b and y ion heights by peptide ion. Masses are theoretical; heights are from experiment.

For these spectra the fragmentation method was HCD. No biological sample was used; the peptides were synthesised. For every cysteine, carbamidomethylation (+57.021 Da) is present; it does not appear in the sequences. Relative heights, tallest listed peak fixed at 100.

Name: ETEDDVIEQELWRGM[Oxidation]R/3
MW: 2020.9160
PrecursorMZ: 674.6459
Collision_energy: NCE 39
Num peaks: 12
175.1190 100 y1
231.0975 42 b2
361.1818 6 y5++
379.1758 14 y3
417.7238 10 y6++
546.2744 27 y8++
610.7957 43 y9++
667.3377 44 y10++
716.8719 17 y11++
774.3854 16 y12++
831.8989 10 y13++
896.4202 4 y14++

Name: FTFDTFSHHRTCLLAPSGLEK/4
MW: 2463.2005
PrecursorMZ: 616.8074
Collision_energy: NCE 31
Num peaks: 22
147.1128 19 y1
249.1234 24 b2
276.1554 6 y2
315.6765 14 y6++
351.1951 4 y7++
533.2930 6 y5
544.2944 5 y10++
569.2983 4 y15+++
612.2946 10 b15+++
618.3210 4 y16+++
630.3457 25 y6
652.0036 20 y17+++
672.8688 9 y12++
690.3459 25 y18+++
739.3688 100 y19+++
741.3983 19 y13++
773.0513 48 y20+++
773.3723 61 b20+++
809.9277 9 y14++
853.4438 8 y15++
977.5018 10 y17++
1035.0153 9 y18++

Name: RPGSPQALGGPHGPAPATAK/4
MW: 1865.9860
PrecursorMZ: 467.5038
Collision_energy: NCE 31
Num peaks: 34
147.1128 13 y1
218.1499 11 y2
244.1474 1 y5++
248.1373 8 b5++
254.1611 9 b2
311.1826 5 b3
312.1666 16 b6++
319.1976 7 y3
347.6852 17 b7++
390.2347 3 y4
391.8840 3 y13+++
398.2146 81 b4
404.2272 6 b8++
425.2325 5 y9++
458.2492 1 y15+++
473.7589 8 y10++
487.2875 14 y5
490.6002 7 y16+++
493.2601 2 b16+++
495.2674 3 b5
502.2696 10 y11++
530.7803 100 y12++
558.3246 1 y6
578.3045 4 b12++
587.3224 56 y13++
622.8409 69 y14++
623.3260 74 b6
655.3774 15 y7
686.8702 4 y15++
694.3631 32 b7
712.3988 21 y8
849.4577 4 y9
946.5105 1 y10
1060.5535 2 y12

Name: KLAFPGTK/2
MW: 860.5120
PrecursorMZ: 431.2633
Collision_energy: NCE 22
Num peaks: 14
147.1128 12 y1
242.1863 15 b2
248.1605 3 y2
305.1819 1 y3
313.2234 4 b3
367.2158 2 y7++
402.2347 39 y4
460.2918 7 b4
549.3031 13 y5
557.3446 1 b5
614.3661 3 b6
620.3402 99 y6
715.4138 10 b7
733.4243 100 y7

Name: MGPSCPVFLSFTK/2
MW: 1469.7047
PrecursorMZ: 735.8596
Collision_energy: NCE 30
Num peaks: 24
147.1128 4 y1
189.0692 4 b2
248.1605 8 y2
286.1220 7 b3
373.1540 4 b4
395.2289 6 y3
469.7709 4 y8++
482.2609 19 y4
533.1847 6 b5
549.7863 12 y9++
595.3450 12 y5
641.8287 42 y11++
670.3394 16 y12++
729.3058 2 b7
742.4134 18 y6
841.4818 5 y7
876.3743 1 b8
938.5346 100 y8
989.4583 1 b9
1076.4904 1 b10
1098.5652 19 y9
1185.5973 18 y10
1282.6500 4 y11
1339.6715 6 y12

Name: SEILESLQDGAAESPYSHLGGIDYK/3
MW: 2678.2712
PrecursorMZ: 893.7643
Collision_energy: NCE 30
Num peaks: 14
147.1128 32 y1
217.0819 100 b2
310.1761 50 y2
330.1660 83 b3
425.2031 14 y3
443.2500 10 b4
652.3301 16 y6
668.8303 11 y12++
832.8994 16 y16++
954.4421 16 y18++
1010.9842 13 y19++
1054.5001 18 y20++
1119.0215 17 y21++
1249.6212 42 y11

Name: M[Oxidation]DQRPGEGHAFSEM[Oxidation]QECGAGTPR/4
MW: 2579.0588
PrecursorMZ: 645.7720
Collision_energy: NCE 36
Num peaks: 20
175.1190 14 y1
272.1717 27 y2
373.2194 10 y3
430.2408 40 y4
501.2780 26 y5
512.7169 16 b9++
547.2293 12 b4
548.2355 32 b10++
558.2994 100 y6
621.7697 12 b11++
665.2856 16 b12++
718.3301 93 y7
729.8069 39 b13++
803.3246 25 b14++
830.3461 11 b7
847.3565 12 y15++
847.3727 12 y8
867.3539 9 b15++
887.3676 8 b8
1024.4265 10 b9

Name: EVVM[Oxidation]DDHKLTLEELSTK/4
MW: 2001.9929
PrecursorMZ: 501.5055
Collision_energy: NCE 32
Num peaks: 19
147.1128 44 y1
224.6419 9 y4++
229.1183 18 b2
248.1605 37 y2
335.1925 100 y3
448.2766 60 y4
510.2666 3 y13+++
519.2485 3 b13+++
542.2606 4 b9++
577.3192 52 y5
592.3012 37 y15+++
649.8694 12 y11++
706.3618 39 y6
707.3828 18 y12++
764.8963 19 y13++
819.4458 11 y7
838.4140 15 y14++
920.4935 14 y8
1033.5775 8 y9

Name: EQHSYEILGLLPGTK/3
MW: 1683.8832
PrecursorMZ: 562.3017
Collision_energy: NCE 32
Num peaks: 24
147.1128 42 y1
201.6210 5 y4++
258.1085 2 b2
258.1630 4 y5++
323.1350 2 b5++
387.6563 9 b6++
395.1674 12 b3
399.7578 2 y8++
402.2347 35 y4
444.1983 5 b7++
482.1994 11 b4
500.7404 3 b8++
515.3188 7 y5
529.2511 6 b9++
628.4028 4 y6
642.3351 2 b11++
645.2627 15 b5
685.4243 37 y7
774.3053 100 b6
798.5084 7 y8
887.3893 78 b7
1000.4734 5 b8
1057.4949 25 b9
1170.5790 7 b10

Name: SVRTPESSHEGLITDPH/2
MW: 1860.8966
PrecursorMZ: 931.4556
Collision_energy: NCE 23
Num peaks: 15
156.0768 7 y1
253.1295 100 y2
368.1565 4 y3
469.2041 8 y4
582.2882 4 y5
640.8151 4 b12++
670.3519 4 b6
697.3572 3 b13++
752.3937 4 y7
805.3945 40 b15++
853.9208 9 b16++
981.4749 4 b9
1110.5175 3 b10
1280.6229 4 b12
1609.7816 43 b15

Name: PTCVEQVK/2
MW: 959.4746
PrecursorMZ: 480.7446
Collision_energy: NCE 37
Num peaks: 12
147.1128 81 y1
199.1077 44 b2
246.1812 26 y2
359.1384 20 b3
374.2398 24 y3
458.2068 17 b4
503.2824 48 y4
587.2494 19 b5
602.3508 32 y5
715.3079 10 b6
762.3815 74 y6
863.4291 100 y7

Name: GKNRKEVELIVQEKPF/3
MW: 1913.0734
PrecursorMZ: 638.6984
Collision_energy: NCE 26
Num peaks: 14
166.0863 13 y1
263.1390 100 y2
520.2766 6 y4
527.8038 22 b9++
584.3458 38 b10++
601.3450 13 y10++
633.8801 39 b11++
648.3351 14 y5
697.9094 23 b12++
747.4036 10 y6
762.4307 39 b13++
826.4781 85 b14++
860.4876 7 y7
1266.7528 5 b11